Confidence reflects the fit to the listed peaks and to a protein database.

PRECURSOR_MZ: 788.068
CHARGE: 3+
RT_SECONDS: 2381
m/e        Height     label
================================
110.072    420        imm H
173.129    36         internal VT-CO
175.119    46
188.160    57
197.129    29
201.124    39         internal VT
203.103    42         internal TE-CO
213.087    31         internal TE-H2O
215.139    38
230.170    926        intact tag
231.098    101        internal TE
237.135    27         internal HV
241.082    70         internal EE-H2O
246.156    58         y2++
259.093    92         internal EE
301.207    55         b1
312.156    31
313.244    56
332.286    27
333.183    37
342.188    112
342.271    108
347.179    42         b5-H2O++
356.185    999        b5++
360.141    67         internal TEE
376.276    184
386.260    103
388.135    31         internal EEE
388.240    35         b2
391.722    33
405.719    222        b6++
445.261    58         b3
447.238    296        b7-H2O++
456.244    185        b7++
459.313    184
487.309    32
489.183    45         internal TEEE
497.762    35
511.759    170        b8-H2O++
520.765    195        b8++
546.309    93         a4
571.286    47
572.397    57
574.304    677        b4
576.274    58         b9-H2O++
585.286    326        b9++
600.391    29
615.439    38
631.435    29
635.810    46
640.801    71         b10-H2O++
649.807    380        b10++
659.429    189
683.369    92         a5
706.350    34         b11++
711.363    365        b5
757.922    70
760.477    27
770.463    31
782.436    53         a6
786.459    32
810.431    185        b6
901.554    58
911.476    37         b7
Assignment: (+229.16)-ASGEHVTEEEIESLMK(+229.16)D
Assignment confidence: high, 99%
Modified residues: a TMT 6/10/11-plex tag on the N-terminus and a TMT 6/10/11-plex tag on K16
Molecular formula: C94[13C]8H166N22[15N]2O37S
Theoretical neutral mass: 2361.1776 Da
Matched intensity: 79%
Source protein: Troponin C, skeletal muscle (Tnnc2, P20801)
Residues: 122-138
Organism: Mus musculus
Measured neutral mass: 2361.182 Da
Peptide ends: one end was not made by the enzyme
Stretches of unproven order: E12-M15, K16-D17

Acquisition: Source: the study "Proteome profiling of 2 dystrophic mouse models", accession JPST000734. The sample under study is from Mus musculus. The sample: strain: C57BL/6 background; material: tibialis anterior muscle; health: mixed: healthy and Duchenne muscular dystrophy models; time: 16 weeks of age; multiplexed genotypes: wild type, mdx, mdx52 (3 mice each); fraction: IEF fraction 34. The protease used was trypsin. Fragmentation was carried out by HCD, with Q Exactive as the instrument.